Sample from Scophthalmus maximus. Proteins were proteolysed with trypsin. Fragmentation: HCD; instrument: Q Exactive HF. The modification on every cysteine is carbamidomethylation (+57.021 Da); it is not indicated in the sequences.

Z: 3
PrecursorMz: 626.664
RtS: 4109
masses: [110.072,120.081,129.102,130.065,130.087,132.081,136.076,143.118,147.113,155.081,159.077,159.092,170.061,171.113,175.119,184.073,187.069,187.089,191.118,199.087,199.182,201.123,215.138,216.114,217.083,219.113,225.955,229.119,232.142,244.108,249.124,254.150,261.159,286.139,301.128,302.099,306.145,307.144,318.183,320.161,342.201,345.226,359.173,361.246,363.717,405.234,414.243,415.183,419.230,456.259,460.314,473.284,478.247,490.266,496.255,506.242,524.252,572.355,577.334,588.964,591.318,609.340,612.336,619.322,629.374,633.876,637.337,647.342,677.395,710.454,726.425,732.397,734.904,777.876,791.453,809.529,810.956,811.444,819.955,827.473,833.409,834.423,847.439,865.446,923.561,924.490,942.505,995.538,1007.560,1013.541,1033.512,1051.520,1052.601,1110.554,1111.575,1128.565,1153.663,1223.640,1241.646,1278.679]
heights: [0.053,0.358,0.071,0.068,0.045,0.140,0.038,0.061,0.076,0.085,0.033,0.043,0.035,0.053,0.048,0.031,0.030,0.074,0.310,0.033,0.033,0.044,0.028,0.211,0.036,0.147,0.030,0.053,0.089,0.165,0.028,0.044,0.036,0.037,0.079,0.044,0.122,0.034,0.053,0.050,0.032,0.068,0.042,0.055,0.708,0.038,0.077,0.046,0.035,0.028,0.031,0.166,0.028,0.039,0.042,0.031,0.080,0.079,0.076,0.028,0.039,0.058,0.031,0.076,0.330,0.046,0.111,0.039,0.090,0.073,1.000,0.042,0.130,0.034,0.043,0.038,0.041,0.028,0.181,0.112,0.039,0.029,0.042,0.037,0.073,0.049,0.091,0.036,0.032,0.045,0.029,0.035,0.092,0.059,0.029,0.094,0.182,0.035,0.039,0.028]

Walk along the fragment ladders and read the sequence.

Precursor record: m/z 626.664 | charge 3+ | neutral mass 1876.970 Da.

y series (read from the C-terminus; start 19.018, water plus a proton):
y1 175.119: +156.101 = R
y2 232.142: +57.023 = G
y3 345.226: +113.084 = L/I
y4 473.284: +128.058 = Q
y5 572.355: +99.071 = V
y6 629.374: +57.019 = G
y7 726.425: +97.051 = P
y8 827.473: +101.048 = T
y9 942.505: +115.032 = D
y10 1013.541: +71.036 = A
y11 1128.565: +115.024 = D
y12 1241.646: +113.081 = L/I
Last y -> MH+ (whole peptide): 636.33 = a gap of unknown composition

Series: b; read from: N-terminus; start: a proton (1.007):
b2 219.113: +218.106 = a gap that fits A + F (order open)
b3 320.161: +101.048 = T
b5 524.252: +204.091 = a gap that fits F + G (order open)
b6 637.337: +113.085 = L/I
b8 865.446: +228.109 = a gap that fits D + L/I, or E + V, or M + P (order open)
b ion 1051.520: +186.074 = a gap that fits W, or A + D, or E + G (order open)

These singly charged ions give only part of the sequence: <218.106>T<204.091>LLDADTPGVQLGR. Each L may be isoleucine.

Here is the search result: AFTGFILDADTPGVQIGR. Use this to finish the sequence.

218.106 = AF (calculated 218.106)
204.091 = GF (calculated 204.090)
The whole peptide comes to 1876.968 Da, against 1876.970 measured.

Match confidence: 99%
Matched peaks:
- F immonium, 120.08
- IG-CO internal, 143.12
- PG internal, 155.08
- TG internal, 159.08
- IG internal, 171.11
- y1+, 175.12
- a2+, 191.12
- LD-CO internal, 201.12
- DT internal, 217.08
- b2+, 219.11
- LD internal, 229.12
- y2+, 232.14
- FT internal, 249.12
- PGV internal, 254.15
- FI internal, 261.16
- DAD internal, 302.10
- FTG internal, 306.15
- GFI internal, 318.18
- b3+, 320.16
- ILD internal, 342.20
- y3+, 345.23
- b4-H2O+, 359.17
- y7++, 363.72
- y8-H2O++, 405.23
- y8++, 414.24
- LDAD internal, 415.18
- TGFI internal, 419.23
- y4-NH3+, 456.26
- y4+, 473.28
- a5+, 496.26
- b5-H2O+, 506.24
- b5+, 524.25
- y5+, 572.36
- a6+, 609.34
- b6-H2O+, 619.32
- y6+, 629.37
- b6+, 637.34
- y7+, 726.43
- y8+, 827.47
- b8-H2O+, 847.44
- b8+, 865.45
- y9-H2O+, 924.49
- y9+, 942.51
- y10-H2O+, 995.54
- y10+, 1013.54
- b10-H2O+, 1033.51
- b10+, 1051.52
- y11-H2O+, 1110.55
- y11+, 1128.57
- y12-H2O+, 1223.64
- y12+, 1241.65